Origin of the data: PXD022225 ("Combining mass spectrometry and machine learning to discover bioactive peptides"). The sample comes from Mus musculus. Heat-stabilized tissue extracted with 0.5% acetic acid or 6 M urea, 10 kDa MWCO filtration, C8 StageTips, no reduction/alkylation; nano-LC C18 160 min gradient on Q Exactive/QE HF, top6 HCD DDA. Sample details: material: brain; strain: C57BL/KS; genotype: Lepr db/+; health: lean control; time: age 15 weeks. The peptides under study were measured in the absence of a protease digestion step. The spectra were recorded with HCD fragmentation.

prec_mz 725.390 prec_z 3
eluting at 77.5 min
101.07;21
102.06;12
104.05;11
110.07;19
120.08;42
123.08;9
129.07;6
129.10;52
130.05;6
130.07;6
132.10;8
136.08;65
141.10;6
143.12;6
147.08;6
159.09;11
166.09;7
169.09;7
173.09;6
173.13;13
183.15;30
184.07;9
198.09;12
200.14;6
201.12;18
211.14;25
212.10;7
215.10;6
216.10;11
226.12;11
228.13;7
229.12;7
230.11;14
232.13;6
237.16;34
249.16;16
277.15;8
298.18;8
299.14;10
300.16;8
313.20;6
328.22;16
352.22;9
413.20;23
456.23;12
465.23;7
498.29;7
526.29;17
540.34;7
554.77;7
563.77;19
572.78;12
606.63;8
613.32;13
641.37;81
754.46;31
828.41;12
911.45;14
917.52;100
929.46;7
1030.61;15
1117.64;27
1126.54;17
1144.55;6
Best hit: PLSDISSQTQSIYIPRGVNV
Confidence in the match: high
Chemical formula: C95H156N26O32
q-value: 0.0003
Precursor neutral mass: 2173.148 Da
Stretches of unproven order: P1-L2, S7-Q8, P15-V18, N19-V20
Ion assignments:
ion	m/z
imm. Q	101.07
imm. Y	136.08
internal LS-CO	173.13
a2	183.15
internal SQ-H2O	198.09
internal LS	201.12
b2	211.14
internal QT-H2O	212.10
y2-NH3	215.10
internal SQ	216.10
internal DI	229.12
internal QT	230.11
y2	232.13
internal IY-CO	249.16
internal IY	277.15
b3	298.18
internal RGV	313.20
b4	413.20
a5	498.29
b5	526.29
b6	613.32
y6	641.37
y7	754.46
b8	828.41
b9-H2O	911.45
y8	917.52
b9	929.46
y9	1030.61
y10	1117.64
b11-H2O	1126.54
b11	1144.55